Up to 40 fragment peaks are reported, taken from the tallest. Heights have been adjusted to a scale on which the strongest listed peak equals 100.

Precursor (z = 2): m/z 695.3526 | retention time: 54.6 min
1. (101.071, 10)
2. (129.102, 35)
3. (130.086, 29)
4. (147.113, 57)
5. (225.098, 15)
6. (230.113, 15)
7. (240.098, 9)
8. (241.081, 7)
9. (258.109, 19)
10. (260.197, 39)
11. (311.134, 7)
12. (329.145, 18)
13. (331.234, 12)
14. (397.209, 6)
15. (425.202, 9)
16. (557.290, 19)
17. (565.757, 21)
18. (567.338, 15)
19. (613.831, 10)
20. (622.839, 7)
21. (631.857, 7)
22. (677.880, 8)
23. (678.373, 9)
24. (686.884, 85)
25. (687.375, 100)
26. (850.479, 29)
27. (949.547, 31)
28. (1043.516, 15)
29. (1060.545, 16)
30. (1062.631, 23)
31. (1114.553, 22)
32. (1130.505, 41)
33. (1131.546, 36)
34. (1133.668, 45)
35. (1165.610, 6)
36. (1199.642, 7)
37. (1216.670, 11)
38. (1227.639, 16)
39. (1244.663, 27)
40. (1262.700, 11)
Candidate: SHFGRDLMADLK
Confidence: 85%
Modified residues: none
Mass error: +2.6 ppm
Intensity explained: 27%
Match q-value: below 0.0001
Precursor neutral mass: 1388.691 Da
Order not fixed by the main ion series: S1-H2, F3-D10
Identified fragments: y1 147.11; y2 260.20; y10 1165.61; b2 225.10; b10 1130.51; b10^2 565.76; y1-H2O 129.10; y1-NH3 130.09
Apparently also in the isolation window: QEALVARYEALK, charge 2, m/z 695.89; its peaks: b2 258.11; b3 329.15; y3 331.23; y7 850.48; y8 949.55; b9 1060.55; y9 1062.63; y10 1133.67; b11 1244.66

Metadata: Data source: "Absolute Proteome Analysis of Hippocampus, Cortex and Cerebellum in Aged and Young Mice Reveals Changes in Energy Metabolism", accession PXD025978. The sample originates from Mus musculus. Experimental condition: strain: C57BL/10J; extract: SDS lysate, MED FASP LysC and trypsin digest. Protease for the digest: trypsin. Instrument: Q Exactive HF; fragmentation: HCD.